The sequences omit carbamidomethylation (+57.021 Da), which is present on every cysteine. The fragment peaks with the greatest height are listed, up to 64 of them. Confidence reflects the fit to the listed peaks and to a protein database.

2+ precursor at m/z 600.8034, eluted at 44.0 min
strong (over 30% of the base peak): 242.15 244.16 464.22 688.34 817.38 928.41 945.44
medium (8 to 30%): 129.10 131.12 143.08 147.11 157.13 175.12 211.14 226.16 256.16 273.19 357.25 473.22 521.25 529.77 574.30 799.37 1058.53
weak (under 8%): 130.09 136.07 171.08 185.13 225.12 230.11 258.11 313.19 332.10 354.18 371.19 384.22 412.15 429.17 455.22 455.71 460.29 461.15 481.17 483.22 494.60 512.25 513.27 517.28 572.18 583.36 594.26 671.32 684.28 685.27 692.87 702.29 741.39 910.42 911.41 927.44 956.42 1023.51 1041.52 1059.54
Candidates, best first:
1) AALQENGCLPK | 0.99
Modifications: only the fixed ones; Formula: C50H85N15O17S; Monoisotopic mass: 1199.5969 Da; Error: -3.8 ppm; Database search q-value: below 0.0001
Fragment ions:
y1-H2O 129.10
y1-NH3 130.09
b2 143.08
y1 147.11
internal AL-CO 157.13
internal AL 185.13
internal LP 211.14
y2-H2O 226.16
internal QE-CO 230.11
internal LQ 242.15
y2 244.16
b3 256.16
internal QE 258.11
internal ALQ 313.19
internal NGC 332.10
y3 357.25
b4 384.22
internal QENG 429.17
internal ENGC 461.15
y8-H2O 2+ 464.22
y8 2+ 473.22
b5 513.27
y4 517.28
y9-NH3 2+ 521.25
y9 2+ 529.77
y5 574.30
y6-NH3 671.32
y6 688.34
y7-H2O 799.37
y7 817.38
y8-H2O 927.44
y8-NH3 928.41
y8 945.44
y9 1058.53

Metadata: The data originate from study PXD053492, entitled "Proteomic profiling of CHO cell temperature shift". Sample origin: Cricetulus griseus. Experimental condition: strain: CHO-K1 (monoclonal antibody producing); material: cells; medium: SFM-II; treatment: temperature shift to 31 °C. Enzyme: trypsin. The spectra come from Orbitrap Eclipse, and fragmentation was by HCD.